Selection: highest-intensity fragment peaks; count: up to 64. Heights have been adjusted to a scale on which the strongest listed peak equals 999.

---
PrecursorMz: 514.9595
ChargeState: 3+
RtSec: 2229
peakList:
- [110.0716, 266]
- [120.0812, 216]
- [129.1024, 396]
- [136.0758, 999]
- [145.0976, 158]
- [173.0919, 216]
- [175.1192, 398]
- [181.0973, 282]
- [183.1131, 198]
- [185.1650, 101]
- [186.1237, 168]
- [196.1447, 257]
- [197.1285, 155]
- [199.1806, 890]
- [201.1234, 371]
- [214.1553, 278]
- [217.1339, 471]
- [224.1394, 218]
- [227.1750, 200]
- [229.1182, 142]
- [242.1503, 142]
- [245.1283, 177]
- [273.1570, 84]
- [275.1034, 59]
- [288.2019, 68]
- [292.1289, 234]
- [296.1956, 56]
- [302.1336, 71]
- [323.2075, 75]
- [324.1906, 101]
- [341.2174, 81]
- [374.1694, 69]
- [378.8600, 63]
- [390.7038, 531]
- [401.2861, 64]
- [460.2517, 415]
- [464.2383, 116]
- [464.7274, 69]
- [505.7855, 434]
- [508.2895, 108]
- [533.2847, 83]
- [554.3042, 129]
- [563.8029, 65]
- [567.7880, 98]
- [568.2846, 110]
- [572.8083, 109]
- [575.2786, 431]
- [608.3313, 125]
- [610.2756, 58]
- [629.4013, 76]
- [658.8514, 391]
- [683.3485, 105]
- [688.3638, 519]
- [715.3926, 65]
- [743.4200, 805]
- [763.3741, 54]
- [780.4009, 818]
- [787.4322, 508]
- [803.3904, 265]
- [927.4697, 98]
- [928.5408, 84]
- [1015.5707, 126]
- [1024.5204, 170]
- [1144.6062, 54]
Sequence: LITAESGKPLTWAR
Posterior probability: 99%
Calculated monoisotopic mass: 1541.8566 Da
Precursor error: +0.1 ppm
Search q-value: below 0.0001
From protein: Succinate-semialdehyde dehydrogenase I, NADP-dependent (FRAAL6082, Q0RCW8)
Protein positions: 85-98
Neutral mass: 1541.857 Da
Interpreted peaks: 175.1192 (y_1), 533.2847 (y_4), 743.4200 (y_6), 928.5408 (y_8), 1015.5707 (y_9), 508.2895 (y_9^2+), 1144.6062 (y_10), 572.8083 (y_10^2+), 608.3313 (y_11^2+), 658.8514 (y_12^2+), 715.3926 (y_13^2+), 227.1750 (b_2), 563.8029 (y_10-H2O^2+), 199.1806 (a_2), 273.1570 (int(SGK)), 302.1336 (int(TAE))
Further peaks fit a co-eluting peptide: EVYQPFPEEHLR, charge 3, m/z 515.26; its peaks: 229.1182 (b_2), 288.2019 (y_2), 554.3042 (y_4), 683.3485 (y_5), 780.4009 (y_6), 927.4697 (y_7), 1024.5204 (y_8)

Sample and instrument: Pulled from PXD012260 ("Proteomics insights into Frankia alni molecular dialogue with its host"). The specimen is from Frankia alni ACN14a. The proteins underwent trypsin digestion. Instrument: Q Exactive.